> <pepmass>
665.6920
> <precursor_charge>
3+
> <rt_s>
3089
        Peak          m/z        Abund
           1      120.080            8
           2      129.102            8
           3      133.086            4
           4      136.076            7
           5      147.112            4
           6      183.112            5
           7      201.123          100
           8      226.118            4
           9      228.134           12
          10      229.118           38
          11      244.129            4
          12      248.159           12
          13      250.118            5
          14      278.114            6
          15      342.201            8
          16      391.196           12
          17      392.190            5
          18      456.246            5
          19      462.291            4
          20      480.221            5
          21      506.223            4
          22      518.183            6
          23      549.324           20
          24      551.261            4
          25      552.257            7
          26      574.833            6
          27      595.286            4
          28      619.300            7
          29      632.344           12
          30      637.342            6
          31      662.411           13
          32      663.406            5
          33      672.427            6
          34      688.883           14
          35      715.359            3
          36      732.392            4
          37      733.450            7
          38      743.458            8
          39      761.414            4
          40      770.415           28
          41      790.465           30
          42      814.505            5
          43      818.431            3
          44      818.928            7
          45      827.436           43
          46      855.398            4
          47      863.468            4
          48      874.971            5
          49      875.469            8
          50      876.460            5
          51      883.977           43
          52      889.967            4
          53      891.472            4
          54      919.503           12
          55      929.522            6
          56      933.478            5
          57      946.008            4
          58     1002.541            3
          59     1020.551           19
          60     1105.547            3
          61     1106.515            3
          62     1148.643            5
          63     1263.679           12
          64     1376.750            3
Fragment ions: y1-H2O at 129.102, immonium Y at 136.076, y1 at 147.112, a2 at 201.123, internal-LN at 228.134, b2 at 229.118, internal-DK at 244.129, y2 at 248.159, internal-NY-CO at 250.118, internal-NY at 278.114, b3 at 342.201, internal-LNY at 391.196, b4 at 456.246, y4 at 462.291, internal-NYID at 506.223, y5 at 549.324, y11²⁺ at 574.833, b5 at 619.300, y12²⁺ at 632.344, y6 at 662.411, y13²⁺ at 688.883, b6-NH3 at 715.359, b6 at 732.392, y7 at 733.450, y14-H2O²⁺ at 761.414, y14²⁺ at 770.415, y8 at 790.465, y15-H2O²⁺ at 818.431, y15-NH3²⁺ at 818.928, y15²⁺ at 827.436, y16-H2O²⁺ at 874.971, y16-NH3²⁺ at 875.469, y16²⁺ at 883.977, y9 at 919.503, y10-H2O at 1002.541, y10 at 1020.551, y11 at 1148.643, y12 at 1263.679, y13 at 1376.750
Call: DILNYIDKTEGAISTITK
Confidence in the match: 0.99
Molecular formula: C88H147N21O31 | Monoisotopic mass: 1994.0572 Da | Mass error: -1.5 ppm | Intensity explained: 82% | Bond coverage: 15 of 17 | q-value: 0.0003

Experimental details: The protease used was trypsin. The fragmentation method was HCD, and the measurements were made on LTQ Orbitrap Elite.